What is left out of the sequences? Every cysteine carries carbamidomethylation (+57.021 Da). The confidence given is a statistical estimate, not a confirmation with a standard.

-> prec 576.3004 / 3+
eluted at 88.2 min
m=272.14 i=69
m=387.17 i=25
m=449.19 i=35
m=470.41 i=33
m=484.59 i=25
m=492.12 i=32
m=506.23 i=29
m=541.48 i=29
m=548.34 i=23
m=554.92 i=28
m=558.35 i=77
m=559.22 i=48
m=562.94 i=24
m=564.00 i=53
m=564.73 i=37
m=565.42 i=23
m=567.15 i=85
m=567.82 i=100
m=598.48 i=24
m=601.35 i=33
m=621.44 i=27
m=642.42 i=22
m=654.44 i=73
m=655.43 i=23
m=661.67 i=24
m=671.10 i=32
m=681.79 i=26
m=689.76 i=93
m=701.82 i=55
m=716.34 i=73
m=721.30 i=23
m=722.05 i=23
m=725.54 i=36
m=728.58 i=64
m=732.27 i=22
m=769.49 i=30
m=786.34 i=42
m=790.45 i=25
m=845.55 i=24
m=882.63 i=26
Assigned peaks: {"272.14": "y2 +PR", "387.17": "y3 +D", "601.35": "y5 +DV", "716.34": "y6 +D", "845.55": "y7 +E", "470.41": "b4", "541.48": "b5 +A", "654.44": "b6 +L", "769.49": "b7 +D", "882.63": "b8 +L", "506.23": "b9(2+) +E", "564.00": "b10(2+) +D", "621.44": "b11(2+) +D", "671.10": "b12(2+) +V", "728.58": "b13(2+) +D", "554.92": "b10-18(2+)", "655.43": "b6 iso1"}
Candidates, best first: {"KEIVALDLEDDVDPR": "high"}
Formula: C74H123N19O28
Theoretical neutral mass: 1725.8785 Da
Error: +0.5 ppm
Bond coverage: 10 of 14
Protein's organism: Staphylococcus aureus
Order taken from the database: K1-V4, P14-R15

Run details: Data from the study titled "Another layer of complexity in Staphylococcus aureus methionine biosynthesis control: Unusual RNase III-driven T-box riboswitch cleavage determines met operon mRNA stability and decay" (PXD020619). Material from Staphylococcus aureus subsp. aureus str. Newman was analysed. The study examines how a T-box riboswitch and RNase III/RNase J-mediated RNA decay control the methionine biosynthesis operon metICFE-mdh in Staphylococcus aureus. For proteomics, bacteria grown in chemically defined medium without methionine were given methionine and sampled over time, both for label-free protein quantification and for protein half-life determination by a SILAC-style heavy/light arginine and lysine medium switch. Sample conditions: strain: Newman; material: cells; medium: chemically defined medium without methionine; treatment: methionine addition after methionine deprivation; dose: 10 mM methionine; time: 60 min after methionine addition; method: Orbitrap Elite, label-free. Enzymatic digestion was performed using trypsin. Precursor fragmentation: CID. MS2 resolution: low (0.5 m/z tolerance).